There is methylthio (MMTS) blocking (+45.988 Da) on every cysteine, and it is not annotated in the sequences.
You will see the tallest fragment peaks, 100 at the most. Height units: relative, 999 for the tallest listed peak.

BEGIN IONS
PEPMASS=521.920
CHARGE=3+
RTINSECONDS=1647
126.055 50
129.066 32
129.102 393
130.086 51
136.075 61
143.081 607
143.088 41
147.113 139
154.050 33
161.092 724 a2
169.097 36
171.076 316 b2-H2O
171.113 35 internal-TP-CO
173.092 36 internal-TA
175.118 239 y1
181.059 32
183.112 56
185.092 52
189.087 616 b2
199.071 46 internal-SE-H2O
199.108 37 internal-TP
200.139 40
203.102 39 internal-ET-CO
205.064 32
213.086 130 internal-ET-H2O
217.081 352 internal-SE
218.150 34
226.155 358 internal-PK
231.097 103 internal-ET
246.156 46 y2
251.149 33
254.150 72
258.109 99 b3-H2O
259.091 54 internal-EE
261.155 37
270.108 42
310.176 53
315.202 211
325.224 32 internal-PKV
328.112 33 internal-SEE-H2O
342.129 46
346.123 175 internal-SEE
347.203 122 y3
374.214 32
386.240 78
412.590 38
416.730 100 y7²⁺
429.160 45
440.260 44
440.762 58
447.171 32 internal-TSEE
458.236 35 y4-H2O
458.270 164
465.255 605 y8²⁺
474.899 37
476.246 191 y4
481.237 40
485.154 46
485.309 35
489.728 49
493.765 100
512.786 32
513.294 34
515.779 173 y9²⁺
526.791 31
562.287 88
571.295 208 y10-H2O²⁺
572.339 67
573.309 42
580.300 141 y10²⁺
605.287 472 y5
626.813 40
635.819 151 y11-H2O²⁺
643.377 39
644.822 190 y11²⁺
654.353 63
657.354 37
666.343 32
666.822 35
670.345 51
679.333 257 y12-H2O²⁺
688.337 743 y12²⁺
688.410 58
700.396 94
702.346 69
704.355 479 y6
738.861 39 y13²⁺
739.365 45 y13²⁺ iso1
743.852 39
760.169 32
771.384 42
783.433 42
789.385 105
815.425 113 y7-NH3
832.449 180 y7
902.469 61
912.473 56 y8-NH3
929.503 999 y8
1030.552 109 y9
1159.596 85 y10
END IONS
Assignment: STSEETPKVEETAR
How sure: 99%
PTMs: none | Matched intensity: 69% | Backbone bonds with an ion: 13 of 13 | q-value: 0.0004 | Source protein: CRAL-TRIO domain-containing protein (AXG93_725s1190, A0A176WE05) | Position in protein: 99-112 | Organism: Marchantia polymorpha | Order taken from the database: none

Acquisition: The sample was taken from Marchantia polymorpha. The peptides come from proteins digested with trypsin. Acquisition details: instrument Orbitrap Exploris 480, fragmentation HCD.